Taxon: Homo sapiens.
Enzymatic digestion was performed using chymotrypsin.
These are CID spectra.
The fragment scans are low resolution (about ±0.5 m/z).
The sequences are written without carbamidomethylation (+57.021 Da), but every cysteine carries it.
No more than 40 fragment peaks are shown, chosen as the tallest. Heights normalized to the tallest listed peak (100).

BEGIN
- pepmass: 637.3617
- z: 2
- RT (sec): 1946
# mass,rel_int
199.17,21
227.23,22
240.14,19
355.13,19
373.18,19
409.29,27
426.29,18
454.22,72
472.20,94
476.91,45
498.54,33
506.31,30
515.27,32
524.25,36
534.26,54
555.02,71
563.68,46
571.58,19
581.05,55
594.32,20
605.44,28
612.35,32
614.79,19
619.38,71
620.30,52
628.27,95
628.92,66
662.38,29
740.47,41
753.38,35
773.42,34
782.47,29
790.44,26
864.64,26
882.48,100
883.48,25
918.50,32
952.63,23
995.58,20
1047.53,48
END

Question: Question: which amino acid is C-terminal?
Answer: Phenylalanine, i.e. F.

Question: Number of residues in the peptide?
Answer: Residue count: 11.

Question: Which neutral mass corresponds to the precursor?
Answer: Neutral mass: 1272.709 Da; formula: (m/z − 1.00728) × 2.

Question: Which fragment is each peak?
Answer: y5 534.26, y6 +K 662.38, y7 +Q 790.44, y8 +K 918.50, y9 +E 1047.53, y9^2 524.25, y10^2 +L 581.05, b2 +IL 227.23, b5 +EKQ 612.35, b6 +K 740.47, b8 +PD 952.63, b8^2 476.91, b10^2 +GV 555.02, b5-H2O 594.32, a2 199.17, p-H2O^2 628.27

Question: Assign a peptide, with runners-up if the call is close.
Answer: ILEKQKPDGVF - 99%

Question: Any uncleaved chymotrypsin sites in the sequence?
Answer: 1, namely after L2.

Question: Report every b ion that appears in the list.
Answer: b2, b5, b6, b8 and b10.

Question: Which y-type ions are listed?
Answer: y5, y6, y7, y8, y9 and y10.

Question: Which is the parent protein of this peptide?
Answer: Complement C3 (C3, P01024), residues 1108 to 1118.